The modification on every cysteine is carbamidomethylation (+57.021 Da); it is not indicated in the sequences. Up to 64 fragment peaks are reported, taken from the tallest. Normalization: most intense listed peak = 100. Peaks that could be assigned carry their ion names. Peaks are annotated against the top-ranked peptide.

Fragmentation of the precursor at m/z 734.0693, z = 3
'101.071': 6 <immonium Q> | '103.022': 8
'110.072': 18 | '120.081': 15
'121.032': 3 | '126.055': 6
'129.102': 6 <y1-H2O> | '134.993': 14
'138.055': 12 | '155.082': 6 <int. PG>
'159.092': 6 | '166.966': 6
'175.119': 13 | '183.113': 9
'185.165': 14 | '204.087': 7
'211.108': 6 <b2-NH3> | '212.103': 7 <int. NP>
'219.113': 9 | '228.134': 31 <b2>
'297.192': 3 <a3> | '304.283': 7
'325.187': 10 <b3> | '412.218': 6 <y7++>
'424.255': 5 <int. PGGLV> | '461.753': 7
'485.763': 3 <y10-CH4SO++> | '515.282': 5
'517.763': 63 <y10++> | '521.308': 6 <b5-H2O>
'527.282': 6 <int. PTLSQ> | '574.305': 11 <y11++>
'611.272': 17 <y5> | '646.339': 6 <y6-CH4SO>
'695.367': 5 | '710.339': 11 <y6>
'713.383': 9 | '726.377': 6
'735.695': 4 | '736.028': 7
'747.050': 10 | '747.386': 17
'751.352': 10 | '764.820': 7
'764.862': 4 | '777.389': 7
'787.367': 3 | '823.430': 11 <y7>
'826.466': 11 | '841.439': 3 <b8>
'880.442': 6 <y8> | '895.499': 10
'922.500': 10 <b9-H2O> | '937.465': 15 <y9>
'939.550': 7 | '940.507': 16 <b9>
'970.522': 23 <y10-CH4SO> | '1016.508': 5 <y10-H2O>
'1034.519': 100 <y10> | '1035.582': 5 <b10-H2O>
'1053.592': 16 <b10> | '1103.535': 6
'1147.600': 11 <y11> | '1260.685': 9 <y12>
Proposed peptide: LNPTLSQSVILPGGLVSM[+15.9949]ETK
Confidence in the match: 98%
Other contenders: none close
Modified residues: oxidation on M18
Chemical formula: C96H166N24O32S
Error: +1.8 ppm
Share of listed intensity explained: 61%
Order not fixed by the main ion series: L1-N2, T4-S8, S17-K21

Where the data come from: Sample: Homo sapiens. Sample conditions: strain: U2OS; material: cells; extract: SUMO-modified peptides enriched; method: Q Exactive HF, unfractionated; fraction: unfractionated. The digest was prepared with trypsin. Precursors were fragmented using HCD.